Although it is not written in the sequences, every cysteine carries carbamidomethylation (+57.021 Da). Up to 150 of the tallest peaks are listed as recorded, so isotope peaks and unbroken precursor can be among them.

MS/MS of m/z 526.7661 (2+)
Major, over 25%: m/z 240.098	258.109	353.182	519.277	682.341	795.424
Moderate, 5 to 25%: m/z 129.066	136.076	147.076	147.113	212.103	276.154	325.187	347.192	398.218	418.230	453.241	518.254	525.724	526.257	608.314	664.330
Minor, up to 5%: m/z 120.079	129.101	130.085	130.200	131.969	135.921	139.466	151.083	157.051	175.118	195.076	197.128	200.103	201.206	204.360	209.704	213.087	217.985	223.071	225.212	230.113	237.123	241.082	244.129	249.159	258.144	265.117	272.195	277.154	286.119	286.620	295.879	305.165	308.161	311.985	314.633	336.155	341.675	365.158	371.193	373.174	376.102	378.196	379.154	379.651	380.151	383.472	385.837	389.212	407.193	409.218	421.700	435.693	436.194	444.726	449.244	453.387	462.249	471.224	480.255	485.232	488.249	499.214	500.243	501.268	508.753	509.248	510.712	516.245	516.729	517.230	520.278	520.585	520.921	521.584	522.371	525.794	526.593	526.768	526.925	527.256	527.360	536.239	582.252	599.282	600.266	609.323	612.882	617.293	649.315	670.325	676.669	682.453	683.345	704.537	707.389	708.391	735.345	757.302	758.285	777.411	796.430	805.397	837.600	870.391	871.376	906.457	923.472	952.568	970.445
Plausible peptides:
* EQLYTAAEK (0.50)
* EQIYTAAEK (0.50)
Ion assignments (best match):
m/z 147.11: y1
m/z 276.15: y2
m/z 347.19: y3
m/z 418.23: y4
m/z 519.28: y5
m/z 682.34: y6
m/z 341.68: y6^2
m/z 795.42: y7
m/z 398.22: y7^2
m/z 462.25: y8^2
m/z 258.11: b2
m/z 371.19: b3
m/z 129.10: y1-18
m/z 130.09: y1-17
m/z 258.14: y2-18
m/z 501.27: y5-18
m/z 664.33: y6-18
m/z 777.41: y7-18
m/z 389.21: y7-18^2
m/z 906.46: y8-17
m/z 453.24: y8-18^2
m/z 240.10: b2-18
m/z 241.08: b2-17
m/z 353.18: b3-18
m/z 516.25: b4-18
m/z 517.23: b4-17
m/z 617.29: b5-18
m/z 230.11: a2
m/z 518.25: precursor-17^2
m/z 526.77: precursor^2
m/z 237.12: int YT-28
m/z 244.13: int TAA
m/z 249.16: int LY-28
m/z 265.12: int YT
m/z 277.15: int LY
m/z 336.16: int YTA
m/z 373.17: int TAAE
m/z 407.19: int YTAA
m/z 136.08: immonium Y
m/z 520.28: y5+i
m/z 683.35: y6+i
m/z 796.43: y7+i

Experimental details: The biological material was derived from Schizosaccharomyces pombe. Recorded for this sample: strain: h- cwf28-TAP::KanMX4; genotype: Cwf28 C-terminally TAP-tagged; material: tandem affinity purification eluate from cells; treatment: bait: Cwf28-TAP; medium: YE + 5S, 32 °C; extract: tandem affinity purification, tryptic digest. Protease used: trypsin. Acquired on LTQ Orbitrap Elite with HCD.